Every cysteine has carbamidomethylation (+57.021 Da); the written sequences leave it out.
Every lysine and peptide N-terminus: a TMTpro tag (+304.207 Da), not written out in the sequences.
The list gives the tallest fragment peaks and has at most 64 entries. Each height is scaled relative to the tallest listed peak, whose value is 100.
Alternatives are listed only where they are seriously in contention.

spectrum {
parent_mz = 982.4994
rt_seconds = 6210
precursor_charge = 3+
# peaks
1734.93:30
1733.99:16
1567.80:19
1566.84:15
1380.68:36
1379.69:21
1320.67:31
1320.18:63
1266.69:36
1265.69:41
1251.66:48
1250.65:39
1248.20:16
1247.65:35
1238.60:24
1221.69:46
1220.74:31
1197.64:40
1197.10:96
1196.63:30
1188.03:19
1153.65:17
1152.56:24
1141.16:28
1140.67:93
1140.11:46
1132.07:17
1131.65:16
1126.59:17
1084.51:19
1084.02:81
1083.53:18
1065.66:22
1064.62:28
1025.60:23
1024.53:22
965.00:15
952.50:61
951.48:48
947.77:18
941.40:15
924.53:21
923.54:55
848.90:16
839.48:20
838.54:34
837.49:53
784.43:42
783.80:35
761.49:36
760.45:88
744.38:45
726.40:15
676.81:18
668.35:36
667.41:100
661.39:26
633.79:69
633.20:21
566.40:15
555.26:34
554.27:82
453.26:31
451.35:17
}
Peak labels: 453.26 is y3 +YDR, 554.27 is y4 +T, 667.41 is y5 +L, 837.49 is y7 +GL, 951.48 is y8 +N, 1064.62 is y9 +L, 1250.65 is y11 +GE, 1379.69 is y12 +E, 661.39 is b5, 760.45 is b6 +V, 923.54 is b7 +Y, 1024.53 is b8 +T, 1152.56 is b9 +Q, 1265.69 is b10 +I, 1566.84 is b13 +SDV, 783.80 is b13^2+, 848.90 is b14^2+ +E, 941.40 is b16^2+ +GE, 1084.02 is b19^2+ +LNG, 1140.11 is b20^2+ +L, 1197.10 is b21^2+ +L, 1084.51 is y19-18^2+, 1734.93 is b15-18, 555.26 is y4 iso1, 668.35 is y5 iso1, 761.49 is b6 iso1, 838.54 is y7 iso1, 924.53 is b7 iso1, 1065.66 is y9 iso1, 1153.65 is b9 iso1, 1266.69 is b10 iso1
Rank 1: GGNGAVYTQISDVEGELNGLLTYDR (99%)
Calculated monoisotopic mass: 2944.4739 Da; Precursor error: +0.8 ppm; Intensity explained: 55%; Bonds covered: 15 of 24; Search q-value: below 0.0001; Residues the ladder does not order: G1-A5, S11-V13, G15-E16, Y23-R25

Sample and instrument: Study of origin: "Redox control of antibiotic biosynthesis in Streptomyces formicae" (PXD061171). Species: Streptomyces formicae. Experimental condition: material: whole-cell biomass; medium: SFM agar; time: 5 days growth. Digestion was done with trypsin. Peptides were fragmented with CID and the spectra were recorded on Orbitrap Eclipse. Fragment masses are of low resolution, good to about 0.5 m/z.